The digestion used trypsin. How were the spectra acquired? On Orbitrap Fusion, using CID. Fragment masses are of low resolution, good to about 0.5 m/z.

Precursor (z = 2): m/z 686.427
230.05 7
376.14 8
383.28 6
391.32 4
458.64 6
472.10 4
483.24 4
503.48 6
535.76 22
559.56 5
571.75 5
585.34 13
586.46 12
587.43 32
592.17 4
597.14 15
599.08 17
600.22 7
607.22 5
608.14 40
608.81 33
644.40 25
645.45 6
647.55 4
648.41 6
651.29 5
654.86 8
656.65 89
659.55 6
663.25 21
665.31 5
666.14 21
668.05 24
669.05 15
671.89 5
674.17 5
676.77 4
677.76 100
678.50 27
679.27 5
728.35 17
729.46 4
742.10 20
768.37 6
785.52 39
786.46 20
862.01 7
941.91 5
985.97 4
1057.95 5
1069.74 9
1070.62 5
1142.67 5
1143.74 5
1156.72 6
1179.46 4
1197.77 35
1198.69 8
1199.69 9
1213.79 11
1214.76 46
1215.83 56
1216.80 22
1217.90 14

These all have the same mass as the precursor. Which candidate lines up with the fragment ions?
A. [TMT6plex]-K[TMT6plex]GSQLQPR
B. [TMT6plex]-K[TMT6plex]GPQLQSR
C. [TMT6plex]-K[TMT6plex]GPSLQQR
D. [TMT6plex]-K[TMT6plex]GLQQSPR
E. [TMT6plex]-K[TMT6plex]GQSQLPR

[TMT6plex]-K[TMT6plex]GPSLQQR, option C. Matches among the b and y ions: 6 for A, 7 for B, 9 for C, 6 for D and 7 for E.

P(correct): 90%
Explained peaks: 677.76 [precursor-H2O^2], 785.52 [y7], 1197.77 [b7], 587.43 [b1], 644.40 [b2], 786.46 [y7 iso1], 728.35 [y6], 1069.74 [b6], 1198.69 [b7 iso1], 768.37 [y7-NH3], 645.45 [b2 iso1], 1070.62 [b6 iso1], 559.56 [a1], 729.46 [y6 iso1]